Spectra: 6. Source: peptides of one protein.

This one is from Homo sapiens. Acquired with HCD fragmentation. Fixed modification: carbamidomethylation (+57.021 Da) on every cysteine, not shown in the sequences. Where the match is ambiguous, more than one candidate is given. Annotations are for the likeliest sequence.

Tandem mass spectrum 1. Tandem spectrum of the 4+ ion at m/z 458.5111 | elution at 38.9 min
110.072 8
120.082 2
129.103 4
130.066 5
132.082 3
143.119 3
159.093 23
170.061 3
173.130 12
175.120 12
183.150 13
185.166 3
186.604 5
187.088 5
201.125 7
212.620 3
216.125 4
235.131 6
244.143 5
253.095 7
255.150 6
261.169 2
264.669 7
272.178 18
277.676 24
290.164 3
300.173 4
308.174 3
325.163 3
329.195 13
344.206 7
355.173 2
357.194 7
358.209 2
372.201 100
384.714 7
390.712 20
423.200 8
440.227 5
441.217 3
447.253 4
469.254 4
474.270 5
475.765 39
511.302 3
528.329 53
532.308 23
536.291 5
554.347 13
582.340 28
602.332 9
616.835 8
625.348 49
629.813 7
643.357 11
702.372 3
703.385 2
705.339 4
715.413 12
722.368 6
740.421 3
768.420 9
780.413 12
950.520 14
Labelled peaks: imm H (110.072) | imm W (159.093) | y(1) (175.120) | b(3)++ (186.604) | b(4)++ (235.131) | b(2) (244.143) | int(HD) (253.095) | y(4)++ (264.669) | int(IW-CO) (272.178) | int(IW) (300.173) | int(GLH) (308.174) | a(3) (344.206) | b(3)-NH3 (355.173) | int(WIG) (357.194) | b(3) (372.201) | b(6)++ (384.714) | y(6)++ (390.712) | int(GLHD) (423.200) | y(7)++ (447.253) | b(4) (469.254) | y(8)++ (475.765) | y(4)-NH3 (511.302) | y(4) (528.329) | y(9)++ (532.308) | a(5) (554.347) | b(5) (582.340) | y(10)-NH3++ (616.835) | y(10)++ (625.348) | y(5) (643.357) | a(6) (740.421) | b(6) (768.420) | y(6) (780.413) | y(8) (950.520)
Interpretation: RSQPIWIGLHDPQKR (99%)

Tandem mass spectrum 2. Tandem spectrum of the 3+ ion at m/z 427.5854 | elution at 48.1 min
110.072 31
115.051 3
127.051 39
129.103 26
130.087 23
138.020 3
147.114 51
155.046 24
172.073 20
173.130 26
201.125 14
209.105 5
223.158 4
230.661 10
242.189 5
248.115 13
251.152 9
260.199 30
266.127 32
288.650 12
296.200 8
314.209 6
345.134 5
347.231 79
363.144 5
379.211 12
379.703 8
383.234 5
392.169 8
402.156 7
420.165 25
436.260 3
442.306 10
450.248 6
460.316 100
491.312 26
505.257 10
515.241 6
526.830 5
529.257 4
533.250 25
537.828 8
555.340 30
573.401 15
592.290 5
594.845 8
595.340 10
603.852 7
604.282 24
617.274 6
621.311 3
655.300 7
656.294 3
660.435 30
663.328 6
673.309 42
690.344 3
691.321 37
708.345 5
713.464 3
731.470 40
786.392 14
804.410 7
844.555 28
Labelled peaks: imm H (110.072) | y(1)-H2O (129.103) | y(1)-NH3 (130.087) | y(1) (147.114) | b(2)-NH3 (155.046) | b(2) (172.073) | int(SI-CO) (173.130) | int(SI) (201.125) | int(AH) (209.105) | int(HL-CO) (223.158) | y(4)++ (230.661) | y(2)-H2O (242.189) | int(HL) (251.152) | y(2) (260.199) | int(GAH) (266.127) | int(SIL-H2O) (296.200) | int(SIL) (314.209) | y(3) (347.231) | int(GAHL) (379.211) | b(5)-NH3 (420.165) | y(4)-H2O (442.306) | y(4) (460.316) | y(9)++ (491.312) | y(10)++ (526.830) | b(6)-NH3 (533.250) | y(11)++ (555.340) | y(5) (573.401) | y(12)-NH3++ (603.852) | b(7)-NH3 (604.282) | b(7) (621.311) | y(6) (660.435) | b(8)-NH3 (691.321) | b(8) (708.345) | y(7)-H2O (713.464) | y(7) (731.470) | b(9)-NH3 (804.410) | y(8) (844.555)
Interpretation: GNGAHLASILSLK (99%)

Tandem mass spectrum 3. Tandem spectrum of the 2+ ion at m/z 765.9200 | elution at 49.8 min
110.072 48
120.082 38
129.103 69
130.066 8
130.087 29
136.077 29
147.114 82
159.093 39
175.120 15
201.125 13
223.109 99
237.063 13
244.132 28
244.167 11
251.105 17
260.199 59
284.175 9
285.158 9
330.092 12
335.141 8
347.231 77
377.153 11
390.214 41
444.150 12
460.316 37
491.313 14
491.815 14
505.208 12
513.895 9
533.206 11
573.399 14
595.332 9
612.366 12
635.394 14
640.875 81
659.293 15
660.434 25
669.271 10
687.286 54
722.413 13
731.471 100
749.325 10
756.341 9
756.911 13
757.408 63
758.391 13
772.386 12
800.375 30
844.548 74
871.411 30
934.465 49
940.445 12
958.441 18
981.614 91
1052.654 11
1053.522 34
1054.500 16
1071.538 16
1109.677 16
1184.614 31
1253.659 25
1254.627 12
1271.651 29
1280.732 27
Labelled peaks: imm H (110.072) | y(1)-H2O (129.103) | y(1)-NH3 (130.087) | imm Y (136.077) | y(1) (147.114) | int(SI) (201.125) | a(2) (223.109) | b(2) (251.105) | y(2) (260.199) | b(7)-H2O++ (335.141) | y(3) (347.231) | y(4) (460.316) | y(9)++ (491.313) | y(9)++ iso1 (491.815) | b(6)-NH3 (533.206) | y(5) (573.399) | y(12)++ (612.366) | y(13)++ (640.875) | a(7) (659.293) | y(6) (660.434) | b(7)-H2O (669.271) | b(7) (687.286) | y(14)++ (722.413) | y(7) (731.471) | parent-H2O++ (756.911) | parent-NH3++ (757.408) | b(8) (800.375) | y(8) (844.548) | b(9) (871.411) | b(10)-H2O (940.445) | b(10) (958.441) | y(9) (981.614) | y(10) (1052.654) | b(11)-H2O (1053.522) | b(11)-NH3 (1054.500) | b(11) (1071.538) | y(11) (1109.677) | b(12) (1184.614) | b(13)-NH3 (1254.627) | b(13) (1271.651) | y(13) (1280.732)
Interpretation: SYGNGAHLASILSLK (99%)

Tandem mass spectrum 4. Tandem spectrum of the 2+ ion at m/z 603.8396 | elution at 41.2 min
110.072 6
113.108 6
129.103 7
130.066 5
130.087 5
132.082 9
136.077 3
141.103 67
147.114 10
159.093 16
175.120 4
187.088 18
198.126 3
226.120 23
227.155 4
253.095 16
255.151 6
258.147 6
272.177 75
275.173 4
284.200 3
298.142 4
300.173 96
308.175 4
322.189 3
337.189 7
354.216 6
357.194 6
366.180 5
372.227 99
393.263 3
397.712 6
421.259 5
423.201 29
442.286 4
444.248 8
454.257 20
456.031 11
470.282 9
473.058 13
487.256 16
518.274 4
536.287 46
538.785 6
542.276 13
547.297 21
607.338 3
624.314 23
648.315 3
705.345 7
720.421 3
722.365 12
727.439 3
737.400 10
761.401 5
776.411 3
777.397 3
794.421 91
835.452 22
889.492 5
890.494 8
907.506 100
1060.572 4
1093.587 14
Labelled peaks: imm H (110.072) | y(1)-H2O (129.103) | y(1)-NH3 (130.087) | y(1) (147.114) | imm W (159.093) | int(PQ-CO) (198.126) | int(PQ) (226.120) | int(HD) (253.095) | y(2)-NH3 (258.147) | a(2) (272.177) | y(2) (275.173) | int(IGL) (284.200) | b(2) (300.173) | int(GLH) (308.175) | y(3)-H2O (354.216) | int(WIG) (357.194) | int(LHD) (366.180) | y(3) (372.227) | y(7)++ (397.712) | int(IGLH) (421.259) | int(GLHD) (423.201) | a(4) (442.286) | y(8)++ (454.257) | b(4) (470.282) | y(4) (487.256) | y(9)-NH3++ (538.785) | y(9)++ (547.297) | y(5) (624.314) | b(6) (720.421) | y(6) (737.400) | y(7)-H2O (776.411) | y(7)-NH3 (777.397) | y(7) (794.421) | b(7) (835.452) | y(8)-H2O (889.492) | y(8) (907.506) | b(9) (1060.572) | y(9) (1093.587)
Interpretation: IWIGLHDPQK (99%)

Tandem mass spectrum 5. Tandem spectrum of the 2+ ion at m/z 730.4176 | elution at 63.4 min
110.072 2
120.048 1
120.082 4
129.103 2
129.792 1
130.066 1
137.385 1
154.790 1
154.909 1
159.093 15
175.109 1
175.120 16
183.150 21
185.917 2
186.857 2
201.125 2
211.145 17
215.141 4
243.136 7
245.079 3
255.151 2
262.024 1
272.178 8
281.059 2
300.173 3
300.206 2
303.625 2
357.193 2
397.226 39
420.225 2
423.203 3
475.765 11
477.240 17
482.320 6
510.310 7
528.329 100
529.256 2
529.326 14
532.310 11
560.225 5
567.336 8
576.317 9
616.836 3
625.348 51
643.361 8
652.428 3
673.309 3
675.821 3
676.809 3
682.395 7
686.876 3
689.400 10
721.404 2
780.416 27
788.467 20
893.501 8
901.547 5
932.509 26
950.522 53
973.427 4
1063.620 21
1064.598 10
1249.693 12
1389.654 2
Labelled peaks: imm H (110.072) | imm W (159.093) | y(1) (175.120) | a(2) (183.150) | b(2) (211.145) | int(IW-CO) (272.178) | int(IW) (300.173) | int(WIG) (357.193) | b(3) (397.226) | int(GLHD) (423.203) | y(8)++ (475.765) | a(4) (482.320) | b(4) (510.310) | y(4) (528.329) | y(9)++ (532.310) | b(5) (567.336) | y(10)-NH3++ (616.836) | y(10)++ (625.348) | y(5) (643.361) | parent-H2O++ (721.404) | y(6) (780.416) | y(7) (893.501) | b(8) (932.509) | y(8) (950.522) | y(9) (1063.620) | y(10) (1249.693)
Interpretation: PIWIGLHDPQKR (99%)

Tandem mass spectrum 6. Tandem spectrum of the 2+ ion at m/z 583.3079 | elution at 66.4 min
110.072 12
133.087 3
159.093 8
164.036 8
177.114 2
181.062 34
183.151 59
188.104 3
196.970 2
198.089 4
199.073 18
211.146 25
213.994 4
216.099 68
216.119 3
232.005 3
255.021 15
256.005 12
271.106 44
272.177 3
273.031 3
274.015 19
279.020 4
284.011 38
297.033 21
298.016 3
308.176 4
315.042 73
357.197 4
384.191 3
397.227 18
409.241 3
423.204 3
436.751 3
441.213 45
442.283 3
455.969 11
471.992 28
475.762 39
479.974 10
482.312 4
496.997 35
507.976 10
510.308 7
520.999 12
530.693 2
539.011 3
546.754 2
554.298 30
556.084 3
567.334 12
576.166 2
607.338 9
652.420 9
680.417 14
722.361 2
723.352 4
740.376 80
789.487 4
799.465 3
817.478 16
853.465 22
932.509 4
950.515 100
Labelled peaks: imm H (110.072) | imm W (159.093) | int(PI-CO) (183.151) | a(2) (188.104) | b(2)-H2O (198.089) | b(2)-NH3 (199.073) | int(PI) (211.146) | b(2) (216.099) | y(2) (271.106) | int(GLH) (308.176) | int(WIG) (357.197) | y(3) (384.191) | int(PIW) (397.227) | y(4)-H2O (423.204) | y(4) (441.213) | y(8)++ (475.762) | int(PIWI) (510.308) | y(5) (554.298) | int(PIWIG) (567.334) | int(PIWIGL) (680.417) | y(6)-H2O (722.361) | y(6) (740.376) | y(7) (853.465) | y(8)-H2O (932.509) | y(8) (950.515)
Interpretation: SQPIWIGLHD (99%)

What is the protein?
Regenerating islet-derived protein 4 (REG4, Q9BYZ8).

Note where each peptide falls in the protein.
SYGNGAHLASILSLK (60-74), GNGAHLASILSLK (62-74), RSQPIWIGLHDPQKR (88-102), SQPIWIGLHD (89-98), PIWIGLHDPQKR (91-102), IWIGLHDPQK (92-101).

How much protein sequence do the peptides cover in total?
Together they cover 30 out of 158 residues (19%).